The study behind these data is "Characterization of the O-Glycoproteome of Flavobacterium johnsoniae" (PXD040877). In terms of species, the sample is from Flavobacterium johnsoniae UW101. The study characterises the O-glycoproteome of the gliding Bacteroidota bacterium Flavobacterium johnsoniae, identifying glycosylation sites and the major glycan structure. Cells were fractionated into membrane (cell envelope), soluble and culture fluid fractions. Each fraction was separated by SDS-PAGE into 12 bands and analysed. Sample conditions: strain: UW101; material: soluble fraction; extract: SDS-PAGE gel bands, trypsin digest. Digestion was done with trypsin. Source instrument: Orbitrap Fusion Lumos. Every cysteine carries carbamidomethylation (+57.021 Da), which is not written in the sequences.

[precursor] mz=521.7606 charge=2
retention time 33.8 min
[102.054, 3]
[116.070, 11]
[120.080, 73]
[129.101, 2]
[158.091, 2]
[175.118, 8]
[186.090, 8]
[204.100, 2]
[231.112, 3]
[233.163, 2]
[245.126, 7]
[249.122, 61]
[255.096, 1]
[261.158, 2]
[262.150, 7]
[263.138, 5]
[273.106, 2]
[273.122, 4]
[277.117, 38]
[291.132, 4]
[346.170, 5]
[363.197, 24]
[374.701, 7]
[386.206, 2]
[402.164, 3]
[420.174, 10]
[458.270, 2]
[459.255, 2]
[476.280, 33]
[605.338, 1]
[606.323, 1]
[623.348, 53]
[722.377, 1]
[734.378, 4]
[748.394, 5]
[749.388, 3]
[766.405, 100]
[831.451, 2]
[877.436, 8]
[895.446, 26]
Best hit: FEE[+14.0157]FLTSR (prob. 90%)
Precursor error: -6.2 ppm
Explained intensity: 93%
Order taken from the database: none
Marked peaks:
- 175.118: y1
- 262.150: y2
- 363.197: y3
- 476.280: y4
- 623.348: y5
- 766.405: y6
- 895.446: y7
- 277.117: b2
- 420.174: b3
- 158.091: y1-NH3
- 245.126: y2-NH3
- 346.170: y3-NH3
- 458.270: y4-H2O
- 459.255: y4-NH3
- 605.338: y5-H2O
- 606.323: y5-NH3
- 748.394: y6-H2O
- 374.701: y6-H2O^2
- 877.436: y7-H2O
- 402.164: b3-H2O
- 249.122: a2
- 233.163: int(FL-CO)
- 255.096: int(EE[+14.0157]-H2O)
- 261.158: int(FL)
- 263.138: int(E[+14.0157]F-CO)
- 273.106: int(EE[+14.0157])
- 273.122: int(E[+14.0157]F-H2O)
- 291.132: int(E[+14.0157]F)
- 102.054: imm(E)
- 120.080: imm(F)